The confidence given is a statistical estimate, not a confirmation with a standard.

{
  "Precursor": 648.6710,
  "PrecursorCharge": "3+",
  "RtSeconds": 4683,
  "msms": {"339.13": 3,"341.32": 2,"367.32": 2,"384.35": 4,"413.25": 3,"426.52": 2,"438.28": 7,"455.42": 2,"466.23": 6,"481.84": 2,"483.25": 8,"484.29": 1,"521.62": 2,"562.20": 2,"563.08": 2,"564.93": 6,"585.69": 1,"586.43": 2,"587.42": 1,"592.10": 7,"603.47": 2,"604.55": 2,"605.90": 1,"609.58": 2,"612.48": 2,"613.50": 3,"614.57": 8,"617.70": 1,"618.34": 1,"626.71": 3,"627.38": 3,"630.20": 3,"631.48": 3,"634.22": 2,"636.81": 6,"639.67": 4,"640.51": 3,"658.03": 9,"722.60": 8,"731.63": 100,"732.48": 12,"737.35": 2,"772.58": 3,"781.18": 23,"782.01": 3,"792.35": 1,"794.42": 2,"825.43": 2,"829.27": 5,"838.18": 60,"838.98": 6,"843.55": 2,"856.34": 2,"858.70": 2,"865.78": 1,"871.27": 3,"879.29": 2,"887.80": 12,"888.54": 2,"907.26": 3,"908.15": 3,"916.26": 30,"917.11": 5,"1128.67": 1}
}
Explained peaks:
564.93  y9++
614.57  y10++
658.03  y11++
731.63  y12++
781.18  y13++
838.18  y14++
887.80  y15++
916.26  y16++
384.35  b4
483.25  b5
630.20  b6
466.23  b5-NH3
484.29  b5 iso1
Proposed sequence: LGVNVFSVSTDTHFVH[+57.0215]K (confidence 65%); alternatively LGVNVFSVSTDTHFVHK[+57.0215] (confidence 5%)
The fragments leave the site open.

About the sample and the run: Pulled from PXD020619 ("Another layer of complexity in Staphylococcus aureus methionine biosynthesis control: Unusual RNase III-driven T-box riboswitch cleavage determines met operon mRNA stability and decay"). Sample source (organism): Staphylococcus aureus subsp. aureus str. Newman. Sample conditions: strain: Newman; material: cells; medium: chemically defined medium without methionine; treatment: methionine addition after methionine deprivation; dose: 10 mM methionine; time: 60 min after methionine addition; method: Orbitrap Elite, label-free. Proteolysis: trypsin. MS2 fragmentation method: CID. Fragments were measured at unit resolution, so match them within 0.5 m/z.